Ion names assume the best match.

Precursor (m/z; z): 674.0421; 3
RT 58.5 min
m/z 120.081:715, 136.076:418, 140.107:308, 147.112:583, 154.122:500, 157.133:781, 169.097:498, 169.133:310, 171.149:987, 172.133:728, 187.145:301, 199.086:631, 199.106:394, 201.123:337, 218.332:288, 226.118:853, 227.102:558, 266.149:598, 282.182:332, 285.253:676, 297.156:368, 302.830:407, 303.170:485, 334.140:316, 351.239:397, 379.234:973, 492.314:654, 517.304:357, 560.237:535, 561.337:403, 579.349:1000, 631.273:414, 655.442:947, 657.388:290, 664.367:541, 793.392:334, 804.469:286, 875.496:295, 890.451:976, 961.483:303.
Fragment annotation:
147.112,y1
517.304,y5
664.367,y6
890.451,y8
961.483,y9
120.081,immonium F
Peptide matches: {"AALPPAILSPQAPEFADALK": 0.80, "something unlisted": 0.20}
Measured neutral mass: 2019.104 Da

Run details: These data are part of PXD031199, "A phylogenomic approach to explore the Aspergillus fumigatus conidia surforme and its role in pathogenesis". Recorded for this sample: material: conidial surface peptides (trypsin shaving); medium: potato dextrose agar. Peptides were produced with trypsin as the protease. These spectra were measured on Q Exactive HF.